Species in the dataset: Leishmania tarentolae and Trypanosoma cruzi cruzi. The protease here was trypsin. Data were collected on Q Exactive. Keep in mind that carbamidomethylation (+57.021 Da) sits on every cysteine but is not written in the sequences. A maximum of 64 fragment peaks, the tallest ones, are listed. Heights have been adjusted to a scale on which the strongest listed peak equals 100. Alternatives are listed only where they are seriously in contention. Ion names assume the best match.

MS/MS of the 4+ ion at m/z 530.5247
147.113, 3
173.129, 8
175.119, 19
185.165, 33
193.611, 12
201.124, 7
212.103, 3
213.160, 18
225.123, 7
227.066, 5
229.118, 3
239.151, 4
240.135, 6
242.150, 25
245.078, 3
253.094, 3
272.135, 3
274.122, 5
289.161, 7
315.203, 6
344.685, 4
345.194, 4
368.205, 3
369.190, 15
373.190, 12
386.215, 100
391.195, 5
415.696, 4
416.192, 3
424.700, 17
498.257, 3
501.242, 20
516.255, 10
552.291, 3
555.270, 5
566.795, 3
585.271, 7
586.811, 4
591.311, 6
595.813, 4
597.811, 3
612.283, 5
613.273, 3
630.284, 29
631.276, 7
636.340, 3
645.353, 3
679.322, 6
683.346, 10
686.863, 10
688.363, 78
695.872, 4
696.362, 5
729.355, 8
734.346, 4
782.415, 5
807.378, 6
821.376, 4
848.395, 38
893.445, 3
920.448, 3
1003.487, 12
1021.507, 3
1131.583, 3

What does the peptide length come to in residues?
19 residues.

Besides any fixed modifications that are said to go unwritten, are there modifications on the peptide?
No.

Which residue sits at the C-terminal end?
Arginine, R.

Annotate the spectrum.
y1+ +R = 175.119, y2+ +N = 289.161, y3+ +P = 386.215, y3++ = 193.611, y4+ +D = 501.242, y5+ +E = 630.284, y6+ +V = 729.355, b2+ +LQ = 242.150, b10++ = 552.291, b11++ +S = 595.813, b12++ +V = 645.353, b13++ +T = 695.872, y2-NH3+ = 272.135, y3-H2O+ = 368.205, y3-NH3+ = 369.190, b2-NH3+ = 225.123, b11-H2O++ = 586.811, b12-H2O++ = 636.340, b13-H2O++ = 686.863, internal VT-CO = 173.129, internal VT = 201.124, internal PN = 212.103, internal ED-H2O = 227.066, internal VE = 229.118, internal ED = 245.078, internal DH = 253.094

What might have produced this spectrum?
#1 LQKPAVVDHDSVTVEDPNR, probability 99%